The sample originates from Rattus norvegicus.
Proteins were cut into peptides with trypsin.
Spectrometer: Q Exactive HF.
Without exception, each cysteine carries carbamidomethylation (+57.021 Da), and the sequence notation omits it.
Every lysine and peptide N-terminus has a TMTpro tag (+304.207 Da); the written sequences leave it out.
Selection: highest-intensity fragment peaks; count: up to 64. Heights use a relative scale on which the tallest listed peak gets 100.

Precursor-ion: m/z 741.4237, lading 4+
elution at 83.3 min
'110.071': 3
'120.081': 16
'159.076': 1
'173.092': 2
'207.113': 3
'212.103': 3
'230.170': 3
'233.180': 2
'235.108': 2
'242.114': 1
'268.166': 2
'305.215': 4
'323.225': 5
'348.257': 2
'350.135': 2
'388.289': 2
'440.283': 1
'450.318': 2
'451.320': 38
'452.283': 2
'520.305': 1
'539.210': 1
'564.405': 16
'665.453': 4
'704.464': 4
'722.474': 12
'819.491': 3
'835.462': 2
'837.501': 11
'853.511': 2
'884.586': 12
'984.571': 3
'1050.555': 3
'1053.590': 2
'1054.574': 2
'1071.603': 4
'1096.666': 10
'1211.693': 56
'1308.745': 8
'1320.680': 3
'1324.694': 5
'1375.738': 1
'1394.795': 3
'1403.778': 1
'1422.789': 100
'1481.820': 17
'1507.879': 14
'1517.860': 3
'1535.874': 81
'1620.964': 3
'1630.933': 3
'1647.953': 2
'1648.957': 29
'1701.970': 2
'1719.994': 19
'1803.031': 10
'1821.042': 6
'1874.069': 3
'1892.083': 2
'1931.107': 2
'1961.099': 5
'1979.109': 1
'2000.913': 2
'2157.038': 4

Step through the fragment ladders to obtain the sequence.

Since the precursor at m/z 741.4237 has charge 4+, its neutral mass is 2961.666 Da.

The y ladder begins at 19.018 (water plus a proton) and is read from the C-terminus:
y1 451.320: +432.302 = K(+304.21)
y2 564.405: +113.085 = L/I
y3 665.453: +101.048 = T
y4 722.474: +57.021 = G
y5 837.501: +115.027 = D
y6 984.571: +147.070 = F
y7 1071.603: +87.032 = S
MH+ minus the last y ion: 1891.07 = an unread stretch

The b ions, taken from the N-terminus, build up from a proton (1.007):
b1 452.283: +451.276 = F with the terminal +304.21
b2 884.586: +432.303 = K(+304.21)
b4 1096.666: +212.080 = a gap that fits D + P (order open)
b5 1211.693: +115.027 = D
b6 1308.745: +97.052 = P
b7 1422.789: +114.044 = N
b8 1535.874: +113.085 = L/I
b9 1648.957: +113.083 = L/I
b10 1719.994: +71.037 = A
b11 1821.042: +101.048 = T
b12 1892.083: +71.041 = A
b13 1979.109: +87.026 = S

That gives FK(212.080 Da)DPNLLATASFDGTLK; these steps do not settle the rest. L = Leu or Ile.

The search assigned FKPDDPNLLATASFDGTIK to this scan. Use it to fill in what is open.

PD weighs 212.080, for the gap of 212.080.
Calculated mass 2961.663 Da; observed 2961.666 Da.

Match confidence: firm, 99%
Assigned peaks: {"immonium F": 120.081, "AS internal": 159.076, "AT internal": 173.092, "SF-CO internal": 207.113, "PN internal": 212.103, "SF internal": 235.108, "whole tag": 305.215, "SFD internal": 350.135, "y1+": 451.320, "b1+": 452.283, "PDDPN internal": 539.210, "y2+": 564.405, "y3+": 665.453, "y4-H2O+": 704.464, "y4+": 722.474, "y5-H2O+": 819.491, "y5+": 837.501, "b2+": 884.586, "y6+": 984.571, "y7-H2O+": 1053.590, "y7-NH3+": 1054.574, "y7+": 1071.603, "b4+": 1096.666, "b5+": 1211.693, "b6+": 1308.745, "a7+": 1394.795, "b7+": 1422.789, "a8+": 1507.879, "b8-H2O+": 1517.860, "b8+": 1535.874, "a9+": 1620.964, "b9-H2O+": 1630.933, "b9+": 1648.957, "b10-H2O+": 1701.970, "b10+": 1719.994, "b11-H2O+": 1803.031, "b11+": 1821.042, "b12-H2O+": 1874.069, "b12+": 1892.083, "b13-H2O+": 1961.099, "b13+": 1979.109}